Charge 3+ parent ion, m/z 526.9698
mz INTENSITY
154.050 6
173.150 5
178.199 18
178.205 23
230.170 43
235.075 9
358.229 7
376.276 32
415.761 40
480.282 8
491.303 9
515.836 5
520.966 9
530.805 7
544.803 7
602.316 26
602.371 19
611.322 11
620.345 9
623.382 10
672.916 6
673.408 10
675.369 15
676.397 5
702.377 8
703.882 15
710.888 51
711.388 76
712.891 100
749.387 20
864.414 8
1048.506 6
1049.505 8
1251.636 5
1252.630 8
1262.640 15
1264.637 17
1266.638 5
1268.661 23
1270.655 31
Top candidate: [TMT6plex]-QK[TMT6plex]DEEDK[TMT6plex] (prob. 0.99)
Modifications: a TMT 6/10/11-plex tag on the N-terminus, a TMT 6/10/11-plex tag on K2 and a TMT 6/10/11-plex tag on K7
Elemental formula: C59[13C]12H118N13[15N]3O23
Calculated mass: 1577.8869 Da
Precursor mass error: +0.4 ppm
Intensity explained: 29%
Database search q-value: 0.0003
Source protein: AH receptor-interacting protein (Aip, O08915)
Position in protein: 315-321
Stretches of unproven order: none
Fragment matches:
230.170 cleaved tag
415.761 b3 2+
376.276 y1
602.316 b6 2+
749.387 y4
620.345 y3
491.303 y2
520.966 precursor-H2O 3+
480.282 b4 2+
864.414 y5
358.229 b1
544.803 b5 2+

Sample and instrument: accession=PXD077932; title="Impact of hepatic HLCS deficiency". The sample was prepared from Mus musculus. Sample conditions: run type: fraction series; material: liver; genotype: Hlcs floxed; time: 24 h fasted; tmt mix: eGFP-injected control and iCre-injected Hlcs liver knockout; fraction: 16. The digest was prepared with trypsin. The spectra come from Orbitrap Fusion Lumos, and fragmentation was by HCD.